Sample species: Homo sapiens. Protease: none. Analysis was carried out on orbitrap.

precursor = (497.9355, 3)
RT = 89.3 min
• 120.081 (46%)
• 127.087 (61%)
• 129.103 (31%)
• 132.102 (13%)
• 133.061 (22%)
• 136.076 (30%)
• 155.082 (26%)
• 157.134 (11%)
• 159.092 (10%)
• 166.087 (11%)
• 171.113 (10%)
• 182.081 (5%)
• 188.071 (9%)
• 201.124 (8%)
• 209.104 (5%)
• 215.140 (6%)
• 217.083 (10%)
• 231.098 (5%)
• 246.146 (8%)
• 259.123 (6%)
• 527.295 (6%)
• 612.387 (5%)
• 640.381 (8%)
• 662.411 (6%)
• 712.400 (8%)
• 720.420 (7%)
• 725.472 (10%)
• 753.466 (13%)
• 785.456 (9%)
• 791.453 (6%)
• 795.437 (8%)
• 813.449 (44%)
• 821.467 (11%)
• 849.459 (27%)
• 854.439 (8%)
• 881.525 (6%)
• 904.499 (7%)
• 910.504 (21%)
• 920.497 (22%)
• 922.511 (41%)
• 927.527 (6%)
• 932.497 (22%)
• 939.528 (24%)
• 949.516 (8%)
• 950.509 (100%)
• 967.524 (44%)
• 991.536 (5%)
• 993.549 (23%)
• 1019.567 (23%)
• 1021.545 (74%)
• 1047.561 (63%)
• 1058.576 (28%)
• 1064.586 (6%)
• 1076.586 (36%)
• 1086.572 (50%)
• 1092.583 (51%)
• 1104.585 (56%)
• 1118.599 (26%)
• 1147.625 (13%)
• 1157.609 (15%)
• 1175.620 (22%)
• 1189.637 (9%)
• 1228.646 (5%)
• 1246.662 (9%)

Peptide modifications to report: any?
No reportable modification.

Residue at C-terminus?
G, glycine.

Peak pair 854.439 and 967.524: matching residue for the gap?
It works out to 113.085, which fits leucine or isoleucine (L/I) (residue mass 113.084).

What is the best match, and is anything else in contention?
GPTEEIRALHAAIGG
Assignment confidence: 99%
Runners-up: none close

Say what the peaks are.
127.087 is a2 | 1104.585 is b10 | 1086.572 is b10-H2O | 967.524 is b9 | 1076.586 is a10 | 155.082 is b2 | 939.528 is a9 | 133.061 is y2 | 1175.620 is b11 | 1157.609 is b11-H2O | 1147.625 is a11 | 1246.662 is b12 | 854.439 is b8 | 949.516 is b9-H2O | 246.146 is y3 | 1228.646 is b12-H2O

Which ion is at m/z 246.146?
The identity of the m/z 246.146 peak is y3: the last 3 residues (IGG), charge 1+.